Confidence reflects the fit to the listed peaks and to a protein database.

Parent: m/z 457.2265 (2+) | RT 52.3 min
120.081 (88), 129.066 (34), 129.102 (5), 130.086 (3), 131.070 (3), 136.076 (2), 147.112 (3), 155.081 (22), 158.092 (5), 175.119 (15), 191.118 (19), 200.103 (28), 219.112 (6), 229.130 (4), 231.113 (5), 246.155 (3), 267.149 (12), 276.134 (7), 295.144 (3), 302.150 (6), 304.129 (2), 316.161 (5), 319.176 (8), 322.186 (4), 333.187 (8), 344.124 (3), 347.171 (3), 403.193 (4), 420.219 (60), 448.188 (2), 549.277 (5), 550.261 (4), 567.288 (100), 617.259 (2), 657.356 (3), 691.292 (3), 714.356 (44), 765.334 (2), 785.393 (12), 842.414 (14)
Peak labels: 175.119 -> y1 +R; 246.155 -> y2 +A; 333.187 -> y3 +S; 420.219 -> y4 +S; 567.288 -> y5 +F; 714.356 -> y6 +F; 785.393 -> y7 +A; 842.414 -> y8 +G; 129.066 -> b2 +AG; 200.103 -> b3 +A; 347.171 -> b4 +F; 158.092 -> y1-NH3; 229.130 -> y2-NH3; 316.161 -> y3-NH3; 403.193 -> y4-NH3; 549.277 -> y5-H2O; 550.261 -> y5-NH3; 319.176 -> a4; 191.118 -> int(AF-CO); 219.112 -> int(AF); 267.149 -> int(FF-CO); 276.134 -> int(GAF); 295.144 -> int(FF); 120.081 -> imm F
Candidates, best first:
- AGAFFSSAR (fairly high)
Modified residues: none
Chemical formula: C41H60N12O12
Monoisotopic mass: 912.4454 Da
Mass error: -7.6 ppm
Share of listed intensity explained: 88%
Bond coverage: 8 of 8
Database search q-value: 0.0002
Measured neutral mass: 912.438 Da
Order not shown by the fragments: none

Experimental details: The sample is from Marchantia polymorpha. Digest: trypsin. The mass spectrometer used was Orbitrap Exploris 480, with HCD as the fragmentation method.